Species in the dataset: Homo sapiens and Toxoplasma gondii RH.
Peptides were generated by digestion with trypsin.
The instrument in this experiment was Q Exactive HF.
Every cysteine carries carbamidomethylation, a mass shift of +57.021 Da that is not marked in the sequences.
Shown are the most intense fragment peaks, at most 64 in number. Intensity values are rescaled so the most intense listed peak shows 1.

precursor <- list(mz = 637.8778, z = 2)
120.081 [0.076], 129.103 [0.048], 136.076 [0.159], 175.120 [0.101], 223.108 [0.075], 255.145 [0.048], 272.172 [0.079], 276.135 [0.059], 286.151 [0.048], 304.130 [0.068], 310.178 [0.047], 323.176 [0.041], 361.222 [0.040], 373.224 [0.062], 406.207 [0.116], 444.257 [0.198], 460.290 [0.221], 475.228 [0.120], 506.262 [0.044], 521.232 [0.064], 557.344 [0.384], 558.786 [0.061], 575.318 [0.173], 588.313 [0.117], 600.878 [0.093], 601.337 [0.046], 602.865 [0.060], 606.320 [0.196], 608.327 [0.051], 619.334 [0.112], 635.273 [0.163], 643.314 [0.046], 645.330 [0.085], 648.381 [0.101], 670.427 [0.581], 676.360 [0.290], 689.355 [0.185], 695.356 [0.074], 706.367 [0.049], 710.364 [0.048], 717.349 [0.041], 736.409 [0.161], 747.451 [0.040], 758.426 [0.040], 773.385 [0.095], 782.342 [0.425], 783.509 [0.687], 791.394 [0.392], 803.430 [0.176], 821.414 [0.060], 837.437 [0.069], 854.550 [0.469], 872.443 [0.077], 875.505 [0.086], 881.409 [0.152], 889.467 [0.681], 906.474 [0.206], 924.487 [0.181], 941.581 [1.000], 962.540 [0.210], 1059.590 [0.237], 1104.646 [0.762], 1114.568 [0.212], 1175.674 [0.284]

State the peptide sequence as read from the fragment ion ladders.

Precursor at m/z 637.8778 and 2+, hence neutral mass 1273.741 Da.

The y ions, taken from the C-terminus, build up from water plus a proton (19.018):
y1 175.120: +156.102 = R
y2 272.172: +97.052 = P
y3 373.224: +101.052 = T
y4 444.257: +71.033 = A
y5 557.344: +113.087 = L/I
y6 670.427: +113.083 = L/I
y7 783.509: +113.082 = L/I
y8 854.550: +71.041 = A
y9 941.581: +87.031 = S
y10 1104.646: +163.065 = Y
y11 1175.674: +71.028 = A
Beyond the last y ion, up to the whole peptide (MH+): 99.07 = V

The peptide that matches is VAYSALLLATPR, with a calculated mass of 1273.739 Da. Note that the steps do not separate L from I.

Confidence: 99%
Labelled peaks:
mz,ion
941.58,y9
1104.65,y10
783.51,y7
670.43,y6
854.55,y8
557.34,y5
1175.67,y11
444.26,y4
136.08,imm. Y
175.12,y1
272.17,y2
373.22,y3
255.15,y2-NH3